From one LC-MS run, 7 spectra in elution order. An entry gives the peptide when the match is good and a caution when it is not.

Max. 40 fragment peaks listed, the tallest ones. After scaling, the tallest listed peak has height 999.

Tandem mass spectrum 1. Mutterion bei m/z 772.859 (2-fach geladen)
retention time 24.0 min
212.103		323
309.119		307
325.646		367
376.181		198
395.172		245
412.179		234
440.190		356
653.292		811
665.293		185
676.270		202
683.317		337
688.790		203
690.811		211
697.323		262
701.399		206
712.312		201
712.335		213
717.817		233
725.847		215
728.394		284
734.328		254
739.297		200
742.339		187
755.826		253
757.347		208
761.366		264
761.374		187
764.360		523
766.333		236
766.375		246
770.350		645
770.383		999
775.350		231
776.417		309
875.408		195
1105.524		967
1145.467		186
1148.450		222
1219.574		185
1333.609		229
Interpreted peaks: {"376.18": "y3 +NN(deam)K", "653.29": "y5 +YN", "766.38": "y6 +L", "1105.52": "y9 +PQN", "1219.57": "y10 +N", "1333.61": "y11 +N", "212.10": "b2 +NP", "440.19": "b4 +NN", "665.29": "b6 +PQ", "309.12": "b3-NH3", "875.41": "b8-NH3", "764.36": "precursor-NH3²⁺"}
Top hit: NPNNPQNLYNNN(deam)K
Posterior probability: 50%
Other candidates: NPNNPQNLYNN(deam)NK 40%; NPNNPQNLYN(deam)NNK 10%
Positional isomers that this scan does not fully resolve.

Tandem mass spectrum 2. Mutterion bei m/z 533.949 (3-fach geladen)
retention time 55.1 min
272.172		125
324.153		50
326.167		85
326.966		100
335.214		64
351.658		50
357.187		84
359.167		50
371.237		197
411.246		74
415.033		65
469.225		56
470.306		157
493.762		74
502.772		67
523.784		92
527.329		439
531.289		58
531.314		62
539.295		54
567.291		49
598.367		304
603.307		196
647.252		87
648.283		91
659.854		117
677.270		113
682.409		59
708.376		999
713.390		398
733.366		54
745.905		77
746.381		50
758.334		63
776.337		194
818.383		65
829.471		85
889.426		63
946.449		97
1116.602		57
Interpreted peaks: {"272.17": "y2 +PR", "371.24": "y3 +V", "470.31": "y4 +V", "527.33": "y5 +G", "598.37": "y6 +A", "713.39": "y7 +D", "603.31": "y11²⁺", "659.85": "y12²⁺ +I", "708.38": "y13²⁺ +P"}
Top hit: SPPIEEVIDAGVVPR + a sodium ion in place of a proton (+21.982 Da) (site open)
Posterior probability: 90%

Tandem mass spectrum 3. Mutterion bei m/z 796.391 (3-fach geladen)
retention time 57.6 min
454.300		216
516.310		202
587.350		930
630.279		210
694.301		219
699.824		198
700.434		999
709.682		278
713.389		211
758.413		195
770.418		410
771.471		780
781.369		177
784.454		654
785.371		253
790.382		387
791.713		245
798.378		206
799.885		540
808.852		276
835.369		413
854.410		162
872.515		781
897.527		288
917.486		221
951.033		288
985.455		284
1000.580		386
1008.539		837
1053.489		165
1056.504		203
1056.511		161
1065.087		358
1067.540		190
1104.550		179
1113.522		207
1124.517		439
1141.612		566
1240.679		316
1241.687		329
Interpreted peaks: {"516.31": "y4", "587.35": "y5 +A", "700.43": "y6 +I", "771.47": "y7 +A", "872.52": "y8 +T", "1000.58": "y10 +GA", "854.41": "b7", "985.46": "b8 +M", "694.30": "b12²⁺", "808.85": "b15²⁺ +GAT", "835.37": "b16-H2O²⁺", "790.38": "precursor-H2O³⁺"}
Top hit: VLQFHNN(deam)MTGDEGATAIAEIVR
Posterior probability: 50%
Other candidates: VLQFHN(deam)NMTGDEGATAIAEIVR 35%; VLQ(deam)FHNNMTGDEGATAIAEIVR 5%
Positional isomers that this scan does not fully resolve.

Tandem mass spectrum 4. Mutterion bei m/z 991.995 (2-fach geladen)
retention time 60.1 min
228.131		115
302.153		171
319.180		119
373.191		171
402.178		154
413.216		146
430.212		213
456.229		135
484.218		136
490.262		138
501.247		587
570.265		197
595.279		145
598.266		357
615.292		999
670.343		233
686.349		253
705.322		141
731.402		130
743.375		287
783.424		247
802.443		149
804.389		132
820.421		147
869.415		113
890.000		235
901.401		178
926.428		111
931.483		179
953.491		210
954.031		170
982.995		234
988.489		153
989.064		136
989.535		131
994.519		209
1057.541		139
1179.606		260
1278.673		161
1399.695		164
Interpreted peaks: {"1179.61": "y10", "1278.67": "y11 +V", "705.32": "b7", "804.39": "b8 +V", "983.00": "precursor-H2O²⁺"}
Top hit: IGDGSFQVTVQDISTM(ox)LR
Posterior probability: 50%
Other candidates: anything else 50%

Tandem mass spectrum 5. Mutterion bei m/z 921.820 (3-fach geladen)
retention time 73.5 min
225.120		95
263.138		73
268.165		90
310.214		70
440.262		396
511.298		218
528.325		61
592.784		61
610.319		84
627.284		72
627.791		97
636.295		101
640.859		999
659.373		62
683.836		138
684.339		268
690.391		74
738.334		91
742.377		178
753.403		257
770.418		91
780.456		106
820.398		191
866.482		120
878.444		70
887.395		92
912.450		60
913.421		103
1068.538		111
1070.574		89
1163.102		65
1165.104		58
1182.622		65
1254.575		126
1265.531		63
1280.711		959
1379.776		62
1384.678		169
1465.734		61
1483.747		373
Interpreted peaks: {"440.26": "y4", "511.30": "y5 +A", "753.40": "y7 +NQ", "866.48": "y8 +L", "1070.57": "y10 +GF", "1280.71": "y12 +PL", "640.86": "y12²⁺", "1379.78": "y13 +V", "690.39": "y13²⁺", "610.32": "b6", "1384.68": "b13", "1483.75": "b14 +V", "1254.58": "b12-NH3", "1465.73": "b14-H2O", "268.17": "int(PLG)", "310.21": "int(LVP)"}
Top hit: SPIPNTPSFN(deam)QSLVPLGFLNQAPAPR
Posterior probability: 70%
Other candidates: SPIPNTPSFNQ(deam)SLVPLGFLNQAPAPR 5%; SPIPN(deam)TPSFNQSLVPLGFLNQAPAPR 5%; anything else 20%
Positional isomers that this scan does not fully resolve.

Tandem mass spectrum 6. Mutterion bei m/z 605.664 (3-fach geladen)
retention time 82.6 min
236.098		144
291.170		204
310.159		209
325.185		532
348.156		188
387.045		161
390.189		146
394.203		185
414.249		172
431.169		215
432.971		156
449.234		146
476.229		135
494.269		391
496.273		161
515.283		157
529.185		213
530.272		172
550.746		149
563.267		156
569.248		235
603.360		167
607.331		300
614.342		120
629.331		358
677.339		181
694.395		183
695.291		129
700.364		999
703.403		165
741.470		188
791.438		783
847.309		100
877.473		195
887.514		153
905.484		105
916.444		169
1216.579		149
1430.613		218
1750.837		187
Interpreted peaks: {"494.27": "y4", "694.40": "y6 +SI", "791.44": "y7 +P", "905.48": "y8 +N", "515.28": "b4", "629.33": "b5 +N", "700.36": "b6 +A", "325.19": "int(PLN)"}
Top hit: (+26)-LFIDNAPLNPSIATFR
Posterior probability: 40%
Other candidates: anything else 60%

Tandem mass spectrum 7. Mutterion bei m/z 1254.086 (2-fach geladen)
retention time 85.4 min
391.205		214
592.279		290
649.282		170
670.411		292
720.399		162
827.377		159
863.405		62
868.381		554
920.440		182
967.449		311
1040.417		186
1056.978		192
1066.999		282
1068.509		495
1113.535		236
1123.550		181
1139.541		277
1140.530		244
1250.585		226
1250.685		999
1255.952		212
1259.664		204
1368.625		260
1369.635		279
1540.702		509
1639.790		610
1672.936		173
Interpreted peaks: {"592.28": "y5", "868.38": "y7 +FE", "967.45": "y8 +V", "1068.51": "y9 +T", "1139.54": "y10 +A", "649.28": "b6", "863.41": "b8 +IT", "920.44": "b9 +G", "1368.63": "b13", "1540.70": "b15 +AT", "1639.79": "b16 +V", "1369.64": "b13 M+1"}
Top hit: FVEGDTITGGDLYATVFENTLMN
Posterior probability: 90%

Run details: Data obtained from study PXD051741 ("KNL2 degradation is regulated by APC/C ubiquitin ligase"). The specimen is from Arabidopsis thaliana. Experimental condition: extract: IgG bead affinity purification, in-gel tryptic digest. Enzymatic digestion was performed using trypsin. What were the spectra measured on? maXis.